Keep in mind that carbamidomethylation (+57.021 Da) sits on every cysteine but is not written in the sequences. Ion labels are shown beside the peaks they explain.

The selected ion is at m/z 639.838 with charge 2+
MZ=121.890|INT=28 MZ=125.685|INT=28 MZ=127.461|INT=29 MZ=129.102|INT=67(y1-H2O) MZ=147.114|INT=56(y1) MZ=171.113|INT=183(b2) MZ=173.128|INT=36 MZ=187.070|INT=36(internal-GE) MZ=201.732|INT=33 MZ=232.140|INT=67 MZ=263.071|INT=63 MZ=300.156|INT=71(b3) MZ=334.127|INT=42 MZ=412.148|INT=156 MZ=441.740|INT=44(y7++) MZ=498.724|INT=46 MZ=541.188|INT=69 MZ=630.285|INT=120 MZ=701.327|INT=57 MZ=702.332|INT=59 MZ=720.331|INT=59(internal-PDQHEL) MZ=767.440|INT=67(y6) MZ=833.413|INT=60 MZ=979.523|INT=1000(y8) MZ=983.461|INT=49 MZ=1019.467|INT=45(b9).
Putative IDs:
1. LGEPDQHELLK | secure, 99%
Molecular formula: C56H91N15O19 | Calculated mass: 1277.6616 Da | Protein's organism: Trichoplusia ni | Observed mass: 1277.661 Da

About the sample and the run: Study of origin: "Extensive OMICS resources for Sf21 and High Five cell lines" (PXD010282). Species listed for the study: Spodoptera frugiperda and Trichoplusia ni. Conditions of this sample: strain: High Five; material: cells; extract: tryptic peptides, high pH reversed-phase prefractionated; method: MaxQuant Andromeda peak list, HCD FTMS. Digestion enzyme: trypsin. Fragments with a clear isotope pattern were recalculated as singly charged ions.